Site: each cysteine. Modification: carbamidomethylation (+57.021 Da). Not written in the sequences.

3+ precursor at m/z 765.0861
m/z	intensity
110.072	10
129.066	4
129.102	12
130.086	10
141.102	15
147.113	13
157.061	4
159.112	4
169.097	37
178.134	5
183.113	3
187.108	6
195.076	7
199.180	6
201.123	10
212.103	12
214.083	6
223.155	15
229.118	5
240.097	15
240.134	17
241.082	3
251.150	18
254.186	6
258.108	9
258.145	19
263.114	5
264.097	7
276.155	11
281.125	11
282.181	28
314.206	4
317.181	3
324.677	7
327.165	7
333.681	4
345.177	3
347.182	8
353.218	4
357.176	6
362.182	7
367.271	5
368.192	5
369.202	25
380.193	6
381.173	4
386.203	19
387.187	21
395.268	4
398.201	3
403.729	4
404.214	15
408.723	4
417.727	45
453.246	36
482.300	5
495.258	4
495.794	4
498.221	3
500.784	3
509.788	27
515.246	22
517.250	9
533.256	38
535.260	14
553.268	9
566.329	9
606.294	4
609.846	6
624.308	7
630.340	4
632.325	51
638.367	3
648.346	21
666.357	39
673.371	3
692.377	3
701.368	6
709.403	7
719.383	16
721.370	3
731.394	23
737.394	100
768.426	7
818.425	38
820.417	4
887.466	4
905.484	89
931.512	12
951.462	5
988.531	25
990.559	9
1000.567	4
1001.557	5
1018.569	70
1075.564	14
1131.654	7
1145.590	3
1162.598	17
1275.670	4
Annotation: 147.113 [y1] | 276.155 [y2] | 404.214 [y3] | 533.256 [y4] | 632.325 [y5] | 731.394 [y6] | 818.425 [y7] | 931.512 [y8] | 988.531 [y9] | 1075.564 [y10] | 1162.598 [y11] | 1275.670 [y12] | 251.150 [b2] | 553.268 [b5] | 666.357 [b6] | 333.681 [b6++] | 737.394 [b7] | 369.202 [b7++] | 417.727 [b8++] | 905.484 [b9] | 453.246 [b9++] | 1018.569 [b10] | 509.788 [b10++] | 1131.654 [b11] | 566.329 [b11++] | 609.846 [b12++] | 129.102 [y1-H2O] | 130.086 [y1-NH3] | 258.145 [y2-H2O] | 386.203 [y3-H2O] | 387.187 [y3-NH3] | 515.246 [y4-H2O] | 347.182 [b3-H2O] | 535.260 [b5-H2O] | 648.346 [b6-H2O] | 324.677 [b6-H2O++] | 719.383 [b7-H2O] | 408.723 [b8-H2O++] | 887.466 [b9-H2O] | 500.784 [b10-H2O++] | 223.155 [a2] | 638.367 [a6] | 709.403 [a7] | 141.102 [int AP-CO] | 159.112 [int SV-CO] | 169.097 [int AP] | 183.113 [int IS-H2O] | 187.108 [int SV] | 201.123 [int IS] | 229.118 [int VE] | 240.097 [int EQ-H2O] | 240.134 [int APA] | 258.108 [int EQ] | 282.181 [int IAP] | 314.206 [int LIS] | 345.177 [int ISSG] | 353.218 [int IAPA] | 357.176 [int VEQ] | 395.268 [int PALI] | 482.300 [int PALIS] | 110.072 [immonium H]
Candidate sequences:
* HINSTIAPALISSGLSVVEQEK	confident
Calculated monoisotopic mass: 2292.2325 Da
Mass error: +1.7 ppm
Explained intensity: 85%
Backbone bonds with an ion: 18 of 21
From protein: Gamma-enolase (ENO2, P09104)
Position in protein: 68-89
Precursor neutral mass: 2292.236 Da

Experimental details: Sampled organism(s): Homo sapiens. How were the ions fragmented? By HCD.